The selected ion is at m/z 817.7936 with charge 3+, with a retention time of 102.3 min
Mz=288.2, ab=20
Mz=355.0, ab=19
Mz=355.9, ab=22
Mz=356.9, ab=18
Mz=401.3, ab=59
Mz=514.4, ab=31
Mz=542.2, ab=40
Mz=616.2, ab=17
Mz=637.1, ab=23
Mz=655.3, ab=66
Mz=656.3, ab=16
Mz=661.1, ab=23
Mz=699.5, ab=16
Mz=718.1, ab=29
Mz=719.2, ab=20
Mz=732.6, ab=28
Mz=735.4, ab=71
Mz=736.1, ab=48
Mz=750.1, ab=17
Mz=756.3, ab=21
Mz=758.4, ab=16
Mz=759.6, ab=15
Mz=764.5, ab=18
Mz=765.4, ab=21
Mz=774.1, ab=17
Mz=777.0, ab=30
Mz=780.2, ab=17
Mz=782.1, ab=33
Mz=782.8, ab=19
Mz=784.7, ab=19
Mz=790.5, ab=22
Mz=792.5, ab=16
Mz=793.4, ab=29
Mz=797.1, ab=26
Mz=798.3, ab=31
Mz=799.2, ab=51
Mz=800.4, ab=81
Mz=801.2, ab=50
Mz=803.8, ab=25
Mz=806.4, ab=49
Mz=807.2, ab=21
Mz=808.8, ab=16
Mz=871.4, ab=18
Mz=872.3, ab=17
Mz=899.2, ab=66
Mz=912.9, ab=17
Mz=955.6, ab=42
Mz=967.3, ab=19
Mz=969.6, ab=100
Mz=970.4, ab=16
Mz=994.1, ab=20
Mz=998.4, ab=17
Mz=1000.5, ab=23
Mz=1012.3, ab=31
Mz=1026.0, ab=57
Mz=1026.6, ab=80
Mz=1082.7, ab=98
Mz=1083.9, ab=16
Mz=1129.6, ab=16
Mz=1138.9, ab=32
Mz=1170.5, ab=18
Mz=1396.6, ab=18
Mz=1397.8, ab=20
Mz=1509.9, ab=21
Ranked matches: {"GSGQVLLPVEVTSALEDEILIIR": "99%"}
Modified residues: none | Molecular formula: C109H187N27O36 | Calculated monoisotopic mass: 2450.3632 Da | Precursor mass error: -1.7 ppm | Share of listed intensity explained: 43% | Bond coverage: 11 of 22 | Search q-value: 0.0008 | Observed mass: 2450.359 Da
Peak identities:
* 969.6 = b19^2
* 1082.7 = b21^2
* 735.4 = b8-NH3
* 899.2 = y16^2
* 655.3 = b7
* 401.3 = y3
* 1026.0 = b20^2
* 955.6 = y17^2
* 542.2 = b6
* 782.1 = b16-H2O^2
* 1138.9 = b22^2
* 1012.3 = y18^2
* 514.4 = y4
* 661.1 = b14-H2O^2
* 1000.5 = y8
* 756.3 = y6
* 288.2 = y2
* 871.4 = y7
* 912.9 = b18^2
* 656.3 = b7 M+1

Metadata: Enzyme used for proteolysis: trypsin. MS2 fragmentation method: CID. Fragment tolerance: 0.5 m/z.